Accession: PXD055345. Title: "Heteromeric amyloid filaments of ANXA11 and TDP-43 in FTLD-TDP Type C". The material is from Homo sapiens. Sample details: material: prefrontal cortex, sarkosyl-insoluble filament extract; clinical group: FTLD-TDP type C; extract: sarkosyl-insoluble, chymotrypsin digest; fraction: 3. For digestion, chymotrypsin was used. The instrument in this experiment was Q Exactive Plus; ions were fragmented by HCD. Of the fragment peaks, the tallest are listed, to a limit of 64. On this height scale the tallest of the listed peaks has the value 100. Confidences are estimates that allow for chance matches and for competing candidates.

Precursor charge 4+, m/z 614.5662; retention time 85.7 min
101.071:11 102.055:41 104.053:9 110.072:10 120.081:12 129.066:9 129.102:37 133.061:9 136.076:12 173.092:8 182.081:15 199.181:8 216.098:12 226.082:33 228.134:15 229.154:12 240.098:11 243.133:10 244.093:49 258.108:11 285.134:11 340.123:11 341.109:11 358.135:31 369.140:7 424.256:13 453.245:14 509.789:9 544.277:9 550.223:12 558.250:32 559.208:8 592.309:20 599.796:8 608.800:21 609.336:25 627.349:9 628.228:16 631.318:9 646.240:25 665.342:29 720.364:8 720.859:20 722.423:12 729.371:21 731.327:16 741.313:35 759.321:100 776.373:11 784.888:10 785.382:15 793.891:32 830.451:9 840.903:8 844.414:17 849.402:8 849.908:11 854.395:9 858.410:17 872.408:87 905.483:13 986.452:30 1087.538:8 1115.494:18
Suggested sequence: EAKIGQLEEQLEQEAKERAAAN, probability 90%
Mods: none | Molecular formula: C102H171N31O39 | Bonds covered: 10 of 21 | From protein: Myosin-10 (MYH10, P35580) | Organism: Homo sapiens | Precursor neutral mass: 2454.236 Da
Matched peaks:
101.071 11 imm(Q)
102.055 41 a1
104.053 9 unassigned
110.072 10 unassigned
120.081 12 unassigned
129.066 9 unassigned
129.102 37 unassigned
133.061 9 y1
136.076 12 unassigned
173.092 8 a2
182.081 15 unassigned
199.181 8 unassigned
216.098 12 unassigned
226.082 33 unassigned
228.134 15 unassigned
229.154 12 unassigned
240.098 11 unassigned
243.133 10 unassigned
244.093 49 unassigned
258.108 11 y3-NH3
285.134 11 unassigned
340.123 11 unassigned
341.109 11 unassigned
358.135 31 unassigned
369.140 7 unassigned
424.256 13 b4-H2O
453.245 14 unassigned
509.789 9 unassigned
544.277 9 y10^2
550.223 12 unassigned
558.250 32 unassigned
559.208 8 unassigned
592.309 20 unassigned
599.796 8 y11-H2O^2
608.800 21 y11^2
609.336 25 b6-H2O
627.349 9 b6
628.228 16 unassigned
631.318 9 y6
646.240 25 unassigned
665.342 29 y12^2
720.364 8 y13-H2O^2
720.859 20 y13-NH3^2
722.423 12 b7-H2O
729.371 21 y13^2
731.327 16 unassigned
741.313 35 unassigned
759.321 100 unassigned
776.373 11 unassigned
784.888 10 y14-H2O^2
785.382 15 y14-NH3^2
793.891 32 y14^2
830.451 9 y8
840.903 8 unassigned
844.414 17 unassigned
849.402 8 y15-H2O^2
849.908 11 y15-NH3^2
854.395 9 unassigned
858.410 17 y15^2
872.408 87 unassigned
905.483 13 unassigned
986.452 30 unassigned
1087.538 8 y10
1115.494 18 unassigned